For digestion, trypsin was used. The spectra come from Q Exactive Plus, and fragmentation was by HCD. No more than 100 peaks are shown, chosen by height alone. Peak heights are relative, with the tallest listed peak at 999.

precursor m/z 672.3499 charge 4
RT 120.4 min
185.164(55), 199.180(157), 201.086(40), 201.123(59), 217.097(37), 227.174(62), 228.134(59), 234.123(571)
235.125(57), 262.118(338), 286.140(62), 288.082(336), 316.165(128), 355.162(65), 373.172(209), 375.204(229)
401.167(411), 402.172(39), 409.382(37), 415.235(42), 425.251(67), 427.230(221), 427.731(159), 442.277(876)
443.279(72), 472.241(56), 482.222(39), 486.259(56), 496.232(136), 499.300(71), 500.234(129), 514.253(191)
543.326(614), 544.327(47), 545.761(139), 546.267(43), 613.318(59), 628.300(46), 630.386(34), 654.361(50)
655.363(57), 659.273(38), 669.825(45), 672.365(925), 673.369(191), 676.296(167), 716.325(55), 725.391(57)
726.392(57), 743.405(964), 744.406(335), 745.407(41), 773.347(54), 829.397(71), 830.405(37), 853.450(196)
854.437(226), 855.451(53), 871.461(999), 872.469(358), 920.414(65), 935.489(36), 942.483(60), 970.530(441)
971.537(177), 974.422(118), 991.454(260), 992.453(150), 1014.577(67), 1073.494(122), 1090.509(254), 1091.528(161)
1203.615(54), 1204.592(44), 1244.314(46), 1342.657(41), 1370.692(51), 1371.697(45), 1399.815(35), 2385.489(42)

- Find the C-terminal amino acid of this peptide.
  Arginine, i.e. R.

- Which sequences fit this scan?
  NFIGDEPFAVLLGDDIVQAETPGLR - 0.99

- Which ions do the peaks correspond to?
  442.277: y(4)
543.326: y(5)
743.405: y(7)
871.461: y(8)
970.530: y(9)
1370.692: y(13)
262.118: b(2)
375.204: b(3)
676.296: b(6)
773.347: b(7)
920.414: b(8)
991.454: b(9)
1203.615: b(11)
425.251: y(4)-NH3
654.361: y(6)-H2O
725.391: y(7)-H2O
853.450: y(8)-H2O
854.437: y(8)-NH3
427.230: y(8)-H2O^2+
659.273: b(6)-NH3
974.422: b(9)-NH3
1073.494: b(10)-NH3
234.123: a(2)
199.180: internal LL-CO
201.086: internal AE
227.174: internal LL
228.134: internal VQ
286.140: internal IGD
288.082: internal GDD
316.165: internal PFA
401.167: internal LGDD
415.235: internal PFAV
235.125: a(2) M+1
402.172: internal LGDD M+1
427.731: y(8)-H2O^2+ M+1
443.279: y(4) M+1
544.327: y(5) M+1
744.406: y(7) M+1
745.407: y(7) M+2
872.469: y(8) M+1
971.537: y(9) M+1
992.453: b(9) M+1
1371.697: y(13) M+1

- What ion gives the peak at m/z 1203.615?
  Peak m/z 1203.615 -> b(11): the first 11 residues (NFIGDEPFAVL), charge 1+.

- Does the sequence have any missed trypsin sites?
  There are none.

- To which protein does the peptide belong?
  UTP--glucose-1-phosphate uridylyltransferase (gtaB, Q05852, Bacillus subtilis), residues 119 to 143.

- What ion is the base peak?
  For m/z 871.461, the assignment is y(8): the last 8 residues (QAETPGLR), charge 1+.